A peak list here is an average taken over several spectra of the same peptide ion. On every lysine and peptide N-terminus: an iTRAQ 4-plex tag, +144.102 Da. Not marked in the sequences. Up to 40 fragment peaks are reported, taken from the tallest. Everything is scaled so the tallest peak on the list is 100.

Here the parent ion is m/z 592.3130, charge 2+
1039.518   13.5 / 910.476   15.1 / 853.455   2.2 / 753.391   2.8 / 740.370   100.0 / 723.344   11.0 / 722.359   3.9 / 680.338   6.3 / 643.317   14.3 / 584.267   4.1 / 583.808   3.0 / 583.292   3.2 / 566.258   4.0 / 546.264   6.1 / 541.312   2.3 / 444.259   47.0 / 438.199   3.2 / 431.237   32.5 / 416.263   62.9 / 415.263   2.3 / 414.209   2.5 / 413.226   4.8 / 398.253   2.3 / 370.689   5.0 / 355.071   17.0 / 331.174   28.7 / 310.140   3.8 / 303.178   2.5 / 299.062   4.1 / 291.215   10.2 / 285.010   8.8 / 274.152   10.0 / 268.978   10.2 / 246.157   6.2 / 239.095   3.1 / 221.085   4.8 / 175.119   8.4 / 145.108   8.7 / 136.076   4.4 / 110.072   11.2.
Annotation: 175.119: y(1) | 303.178: y(2) | 431.237: y(3) | 546.264: y(4) | 643.317: y(5) | 740.370: y(6) | 370.689: y(6)²⁺ | 853.455: y(7) | 910.476: y(8) | 274.152: b(1) | 331.174: b(2) | 444.259: b(3) | 541.312: b(4) | 753.391: b(6) | 413.226: y(3)-H2O | 414.209: y(3)-NH3 | 722.359: y(6)-H2O | 723.344: y(6)-NH3 | 246.157: a(1) | 416.263: a(3) | 310.140: int(PPD) | 438.199: int(PPDQ) | 566.258: int(PPDQQ) | 145.108: cleaved tag
Suggested sequence: EGIPPDQQR (0.99)
Modified residues: only the fixed ones
Theoretical neutral mass: 1182.6115 Da
Matched intensity: 78%
Backbone bonds with an ion: 8 of 8
Residues whose order the peaks leave open: none

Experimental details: The sample material stems from Plasmodium falciparum. Tandem mass spectra were obtained by HCD.